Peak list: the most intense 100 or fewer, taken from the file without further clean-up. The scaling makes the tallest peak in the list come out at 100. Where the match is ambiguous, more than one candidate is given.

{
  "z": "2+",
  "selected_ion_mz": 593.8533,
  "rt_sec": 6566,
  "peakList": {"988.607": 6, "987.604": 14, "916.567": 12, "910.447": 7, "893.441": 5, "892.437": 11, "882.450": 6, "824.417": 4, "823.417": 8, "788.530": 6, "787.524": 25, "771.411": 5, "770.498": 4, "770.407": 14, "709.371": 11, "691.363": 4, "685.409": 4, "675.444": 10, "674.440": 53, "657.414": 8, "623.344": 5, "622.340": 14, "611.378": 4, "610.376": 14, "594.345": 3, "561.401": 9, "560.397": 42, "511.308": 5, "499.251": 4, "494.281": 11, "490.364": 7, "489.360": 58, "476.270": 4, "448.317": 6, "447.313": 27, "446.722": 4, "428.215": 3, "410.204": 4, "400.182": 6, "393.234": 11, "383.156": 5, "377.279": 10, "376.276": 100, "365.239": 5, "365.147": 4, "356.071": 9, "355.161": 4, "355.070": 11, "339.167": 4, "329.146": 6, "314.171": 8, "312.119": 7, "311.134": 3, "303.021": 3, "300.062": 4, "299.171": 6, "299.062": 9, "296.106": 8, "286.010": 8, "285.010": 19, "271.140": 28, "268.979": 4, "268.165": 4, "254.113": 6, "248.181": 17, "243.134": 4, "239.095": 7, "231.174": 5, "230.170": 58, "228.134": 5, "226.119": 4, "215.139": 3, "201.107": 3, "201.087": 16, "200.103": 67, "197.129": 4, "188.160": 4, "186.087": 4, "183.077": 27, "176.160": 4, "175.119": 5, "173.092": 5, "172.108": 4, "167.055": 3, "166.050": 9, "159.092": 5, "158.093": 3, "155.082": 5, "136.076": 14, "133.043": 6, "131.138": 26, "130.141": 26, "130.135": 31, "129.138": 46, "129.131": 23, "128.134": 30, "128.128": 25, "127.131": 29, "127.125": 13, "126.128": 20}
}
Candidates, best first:
#1 AQAELNALK(+229.16)	0.99
PTMs: a TMT 6/10/11-plex tag on K9
Error: +0.0 ppm
Share of listed intensity explained: 70%
Source protein: Tumor susceptibility gene 101 protein (TSG101, Q99816)
Residues: 249-257
Species: Homo sapiens
Order taken from the database: A1-Q2
Assignments:
126.128  reporter
127.125  reporter
127.131  reporter
128.128  reporter
128.134  reporter
129.131  reporter
129.138  reporter
130.135  reporter
130.141  reporter
131.138  reporter
158.093  internal-NA-CO
172.108  a2
173.092  internal-AE-CO
183.077  b2-NH3
186.087  internal-NA
200.103  b2
201.087  internal-AE
201.107  b2 isotope
215.139  internal-EL-CO
228.134  internal-LN
230.170  whole tag
231.174  whole tag isotope
243.134  internal-EL
254.113  b3-NH3
271.140  b3
299.171  internal-LNA
311.134  internal-QAE-H2O
314.171  internal-AEL
329.146  internal-QAE
376.276  y1
377.279  y1 isotope
383.156  b4-NH3
400.182  b4
428.215  internal-AELN
489.360  y2
490.364  y2 isotope
560.397  y3
561.401  y3 isotope
657.414  y4-NH3
674.440  y4
675.444  y4 isotope
770.498  y5-NH3
787.524  y5
788.530  y5 isotope
916.567  y6
987.604  y7
988.607  y7 isotope

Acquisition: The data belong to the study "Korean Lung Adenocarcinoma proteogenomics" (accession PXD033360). This one is from Homo sapiens. Experimental condition: material: lung tissue; clinical group: never-smoker lung adenocarcinoma without EGFR or ALK alteration; extract: tryptic peptides, high-pH reversed-phase fraction, global proteome; fraction: 1. Digestion: trypsin. Acquired on Q Exactive with HCD.